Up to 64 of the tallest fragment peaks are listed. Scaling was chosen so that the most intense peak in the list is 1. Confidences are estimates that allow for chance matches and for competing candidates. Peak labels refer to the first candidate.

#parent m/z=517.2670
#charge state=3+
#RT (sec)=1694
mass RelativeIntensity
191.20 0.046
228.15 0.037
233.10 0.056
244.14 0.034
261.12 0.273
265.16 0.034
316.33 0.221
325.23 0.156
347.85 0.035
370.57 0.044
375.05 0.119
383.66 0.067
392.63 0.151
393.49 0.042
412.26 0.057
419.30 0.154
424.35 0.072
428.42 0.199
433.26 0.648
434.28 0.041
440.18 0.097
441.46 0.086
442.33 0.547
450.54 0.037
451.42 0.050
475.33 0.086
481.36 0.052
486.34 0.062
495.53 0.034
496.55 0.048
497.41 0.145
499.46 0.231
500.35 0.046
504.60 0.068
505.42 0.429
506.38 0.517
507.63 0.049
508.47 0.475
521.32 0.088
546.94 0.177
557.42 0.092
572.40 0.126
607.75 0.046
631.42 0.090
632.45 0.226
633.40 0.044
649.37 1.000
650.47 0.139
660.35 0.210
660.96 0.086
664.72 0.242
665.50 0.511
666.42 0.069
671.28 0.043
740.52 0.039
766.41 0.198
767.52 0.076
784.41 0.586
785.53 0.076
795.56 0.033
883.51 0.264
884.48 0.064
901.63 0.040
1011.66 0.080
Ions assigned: 261.12: y2 +NK, 424.35: y3 +Y, 521.32: y4 +P, 649.37: y5 +Q, 325.23: y5^2+, 546.94: y9^2+, 660.35: y12^2+ +GGL, 901.63: b9, 451.42: b9^2+, 244.14: y2-17, 631.42: y5-18, 440.18: b5-18, 784.41: b8-18, 392.63: b8-18^2+, 883.51: b9-18, 442.33: b9-18^2+, 506.38: b10-18^2+, 650.47: y5 isotope, 785.53: b8-18 isotope
Ranking:
* ETGGLKDTVQPYNK: confident
Elemental formula: C67H108N18O24
Calculated mass: 1548.7784 Da
Mass error: +0.5 ppm
Share of listed intensity explained: 45%
Source protein: Glycogen synthase (glgA, A0A1M5X2V7)
Taxon: Butyrivibrio fibrisolvens
Measured neutral mass: 1548.779 Da

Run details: Recorded for this sample: medium: YCFA medium. Cleavage enzyme: trypsin. Peptides were fragmented with CID. Fragments were measured at unit resolution, so match them within 0.5 m/z.